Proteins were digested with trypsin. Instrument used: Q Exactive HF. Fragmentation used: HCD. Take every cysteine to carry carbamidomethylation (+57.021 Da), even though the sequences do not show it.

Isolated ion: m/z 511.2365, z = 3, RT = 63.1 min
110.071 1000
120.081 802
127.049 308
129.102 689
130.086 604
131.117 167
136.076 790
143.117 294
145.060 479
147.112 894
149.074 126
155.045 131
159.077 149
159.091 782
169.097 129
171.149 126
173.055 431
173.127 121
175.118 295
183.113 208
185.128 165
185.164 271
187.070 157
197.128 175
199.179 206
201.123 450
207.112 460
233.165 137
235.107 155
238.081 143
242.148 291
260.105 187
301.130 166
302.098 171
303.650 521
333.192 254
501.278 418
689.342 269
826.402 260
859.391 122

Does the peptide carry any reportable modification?
No modification to report.

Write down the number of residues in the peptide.
13 amino acid residues.

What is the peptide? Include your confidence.
DGELQYHGMPAWK [high]

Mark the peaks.
147.112,y1
333.192,y2
501.278,y4
689.342,y6
826.402,y7
173.055,b2
302.098,b3
129.102,y1-H2O
130.086,y1-NH3
155.045,b2-H2O
145.060,a2
159.077,GE-CO internal
169.097,PA internal
187.070,GE internal
242.148,LQ internal
301.130,YH internal
110.071,immonium H
136.076,immonium Y
159.091,immonium W

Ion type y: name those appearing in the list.
y1, y2, y4, y6 and y7.

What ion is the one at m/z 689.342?
Peak m/z 689.342 -> y6: the last 6 residues (GMPAWK), charge 1+.

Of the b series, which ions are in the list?
b2 and b3.

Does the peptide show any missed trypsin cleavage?
No missed sites.